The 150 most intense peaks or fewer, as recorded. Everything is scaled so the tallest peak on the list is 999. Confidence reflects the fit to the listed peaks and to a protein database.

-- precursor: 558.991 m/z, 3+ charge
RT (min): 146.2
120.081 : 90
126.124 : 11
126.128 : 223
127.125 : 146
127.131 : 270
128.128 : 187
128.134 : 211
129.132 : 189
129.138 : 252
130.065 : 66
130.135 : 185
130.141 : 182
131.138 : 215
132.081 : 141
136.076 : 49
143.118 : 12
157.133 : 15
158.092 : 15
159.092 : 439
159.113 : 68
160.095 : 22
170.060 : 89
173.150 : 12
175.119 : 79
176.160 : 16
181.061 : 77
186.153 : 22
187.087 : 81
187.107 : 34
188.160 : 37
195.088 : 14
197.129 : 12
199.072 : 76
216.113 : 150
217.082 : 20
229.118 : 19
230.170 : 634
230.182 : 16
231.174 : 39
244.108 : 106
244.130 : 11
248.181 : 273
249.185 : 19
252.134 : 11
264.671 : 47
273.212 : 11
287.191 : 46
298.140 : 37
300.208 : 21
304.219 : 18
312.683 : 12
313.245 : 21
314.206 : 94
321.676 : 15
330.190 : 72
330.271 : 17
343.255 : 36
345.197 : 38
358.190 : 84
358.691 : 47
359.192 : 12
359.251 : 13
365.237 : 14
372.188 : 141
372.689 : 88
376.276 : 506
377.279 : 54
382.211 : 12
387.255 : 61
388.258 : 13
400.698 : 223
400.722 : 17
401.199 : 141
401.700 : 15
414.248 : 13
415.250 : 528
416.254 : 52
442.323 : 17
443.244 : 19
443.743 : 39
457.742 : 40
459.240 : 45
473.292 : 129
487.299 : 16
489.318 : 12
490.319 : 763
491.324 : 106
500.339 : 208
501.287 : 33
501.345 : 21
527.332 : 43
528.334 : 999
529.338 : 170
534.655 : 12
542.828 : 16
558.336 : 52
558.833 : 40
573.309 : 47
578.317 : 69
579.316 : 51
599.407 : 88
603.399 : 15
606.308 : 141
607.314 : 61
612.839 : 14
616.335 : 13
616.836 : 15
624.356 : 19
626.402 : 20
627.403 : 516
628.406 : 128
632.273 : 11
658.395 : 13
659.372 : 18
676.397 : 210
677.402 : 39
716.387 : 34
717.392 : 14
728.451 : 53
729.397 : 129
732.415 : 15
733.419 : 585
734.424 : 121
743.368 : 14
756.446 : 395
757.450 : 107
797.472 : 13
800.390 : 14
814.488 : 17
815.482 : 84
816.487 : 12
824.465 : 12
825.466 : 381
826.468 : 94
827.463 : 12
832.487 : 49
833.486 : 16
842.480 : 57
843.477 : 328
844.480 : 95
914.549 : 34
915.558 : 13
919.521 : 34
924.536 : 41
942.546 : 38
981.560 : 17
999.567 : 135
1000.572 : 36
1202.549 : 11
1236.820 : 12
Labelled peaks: y1 +K(+229.16) = 376.276, y2 +N = 490.319, y3 +W = 676.397, y4 +G = 733.419, y5 +V = 832.487, y6 +S = 919.521, b1 +(+229.16)-G = 287.191, b2 +Q = 415.250, b3 +L = 528.334, b4 +V = 627.403, b5 +E = 756.446, b6 +S = 843.477, b7 +V = 942.546, b8 +G = 999.567, y1-NH3 = 359.251, y2-NH3 = 473.292, y3-NH3 = 659.372, y3-NH3^2 = 330.190, y4-NH3 = 716.387, b6-H2O = 825.466, b7-H2O = 924.536, b8-H2O = 981.560, a2 = 387.255, a3 = 500.339, a4 = 599.407, a5 = 728.451, a6 = 815.482, a7 = 914.549, int(SV-CO) = 159.113, int(SV) = 187.107, int(ES-H2O) = 199.072, int(GW-CO) = 216.113, int(ES) = 217.082, int(VE) = 229.118, int(GW) = 244.108, int(SVG) = 244.130, imm(W) = 159.092, tag ion = 230.170, reporter ion = 126.124, reporter ion = 126.128, reporter ion = 127.125, reporter ion = 127.131, reporter ion = 128.128, reporter ion = 128.134, reporter ion = 129.132, reporter ion = 129.138, reporter ion = 130.135, reporter ion = 130.141, reporter ion = 131.138, imm(W) 13C = 160.095, tag ion 13C = 231.174, y1 13C = 377.279, a2 13C = 388.258, b2 13C = 416.254, y2 13C = 491.324, a3 13C = 501.345, b3 13C = 529.338, b4 13C = 628.406, y3 13C = 677.402, y4-NH3 13C = 717.392, y4 13C = 734.424, b5 13C = 757.450, a6 13C = 816.487, b6-H2O 13C = 826.468, y5 13C = 833.486, b6 13C = 844.480, a7 13C = 915.558, b8 13C = 1000.572
Possible peptides:
  (+229.16)-GQLVESVGWNK(+229.16) - near certain, 99%
Modifications: a TMT 6/10/11-plex tag on the N-terminus and a TMT 6/10/11-plex tag on K11
Elemental formula: C70[13C]8H125N17[15N]2O21
Monoisotopic mass: 1673.9507 Da
Backbone bonds with an ion: 10 of 10
From protein: Vacuolar protein sorting-associated protein 18 homolog (VPS18, Q9P253)
Protein positions: 139-149
Protein's organism: Homo sapiens

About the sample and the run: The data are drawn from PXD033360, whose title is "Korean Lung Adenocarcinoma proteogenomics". Organism(s): Homo sapiens. Conditions of this sample: material: lung tissue; clinical group: never-smoker lung adenocarcinoma without EGFR or ALK alteration; extract: tryptic peptides, high-pH reversed-phase fraction, global proteome; fraction: 10. Proteolysis was carried out with trypsin. The peptide ions were fragmented by HCD; the mass spectrometer was Q Exactive.